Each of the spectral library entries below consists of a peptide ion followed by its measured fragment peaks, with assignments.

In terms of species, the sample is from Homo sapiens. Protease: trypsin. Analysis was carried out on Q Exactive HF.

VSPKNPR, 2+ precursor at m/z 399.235
103.074	128	?
110.072	189	?
120.713	89	?
129.103	647	?
132.531	95	?
136.822	97	?
147.112	124	?
159.113	241	a2+
175.119	425	y1+
187.107	185	b2+
235.806	95	?
257.092	90	?
272.171	143	y2+
306.185	999	y5++
349.702	559	y6++
386.212	398	y3+
499.019	144	?
514.309	374	y4+
611.361	879	y5+
Probability: 0.99

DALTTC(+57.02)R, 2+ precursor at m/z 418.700
103.080	57	?
110.072	480	?
120.080	214	?
129.102	766	?
130.086	131	?
136.075	81	?
147.113	262	?
156.149	61	?
157.133	114	?
158.092	132	y1-NH3+
159.077	762	a2+
175.119	745	y1+
187.072	428	b2+
189.325	58	?
197.015	56	?
209.240	85	?
215.140	75	internal LT
305.979	80	?
318.123	67	y2-NH3+
335.147	58	y2+
436.196	302	y3+
537.246	999	y4+
609.249	62	?
650.329	597	y5+
653.412	88	?
Probability: 0.99

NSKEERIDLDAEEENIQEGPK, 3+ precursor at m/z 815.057
129.102	565	y1-H2O+
147.113	305	y1+
157.061	277	?
174.087	298	a2+
176.221	253	?
195.947	249	?
230.112	402	b4++
244.165	425	y2+
261.157	386	?
301.188	999	y3+
324.741	264	?
430.230	555	y4+
438.408	330	?
469.205	393	?
487.216	411	?
541.261	395	y5-NH3+
558.285	469	y5+
586.283	305	?
600.797	631	b10++
671.369	304	y6+
736.372	288	?
785.423	501	y7+
931.482	511	?
1043.491	497	y9+
1044.560	571	?
1057.485	461	y18++
1143.635	350	?
1271.654	343	?
2336.450	387	?
Probability: 0.99